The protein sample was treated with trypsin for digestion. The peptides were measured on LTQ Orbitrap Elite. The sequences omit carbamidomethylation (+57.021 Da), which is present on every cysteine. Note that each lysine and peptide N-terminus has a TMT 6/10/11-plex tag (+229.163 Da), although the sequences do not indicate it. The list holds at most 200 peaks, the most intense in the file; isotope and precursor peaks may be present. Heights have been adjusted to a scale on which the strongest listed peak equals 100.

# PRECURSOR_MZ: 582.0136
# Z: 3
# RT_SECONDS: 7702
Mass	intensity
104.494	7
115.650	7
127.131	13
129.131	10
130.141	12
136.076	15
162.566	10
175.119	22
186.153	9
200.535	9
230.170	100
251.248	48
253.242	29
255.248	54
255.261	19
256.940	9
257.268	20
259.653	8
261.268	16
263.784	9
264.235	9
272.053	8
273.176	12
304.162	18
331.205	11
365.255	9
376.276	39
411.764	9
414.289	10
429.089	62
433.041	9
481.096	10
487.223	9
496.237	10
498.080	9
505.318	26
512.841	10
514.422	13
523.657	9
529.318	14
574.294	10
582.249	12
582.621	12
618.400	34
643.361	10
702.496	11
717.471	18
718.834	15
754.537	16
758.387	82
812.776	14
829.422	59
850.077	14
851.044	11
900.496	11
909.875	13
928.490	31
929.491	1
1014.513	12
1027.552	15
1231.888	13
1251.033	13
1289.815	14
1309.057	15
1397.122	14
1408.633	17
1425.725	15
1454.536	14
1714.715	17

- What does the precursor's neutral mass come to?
  Take the m/z, subtract 1.00728, multiply what remains by 3, and you get 1743.019 Da.

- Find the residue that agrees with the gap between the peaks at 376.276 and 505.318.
  For a gap of 129.042, the match is glutamate (E), with residue mass 129.043.

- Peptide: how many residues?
  Length: 12 residues.

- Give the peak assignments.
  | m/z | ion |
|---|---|
| 376.276 | y(1) +K |
| 505.318 | y(2) +E |
| 618.400 | y(3) +L |
| 717.471 | y(4) +V |
| 414.289 | b(2) +IA |
| 529.318 | b(3) +D |
| 643.361 | b(4) +N |
| 758.387 | b(5) +D |
| 829.422 | b(6) +A |
| 928.490 | b(7) +V |
| 1027.552 | b(8) +V |
| 900.496 | a(7) |
| 230.170 | cleaved tag |
| 127.131 | reporter ion |
| 129.131 | reporter ion |
| 130.141 | reporter ion |
| 929.491 | b(7) 13C |

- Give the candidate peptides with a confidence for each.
  - IADNDAVVVLEK: very high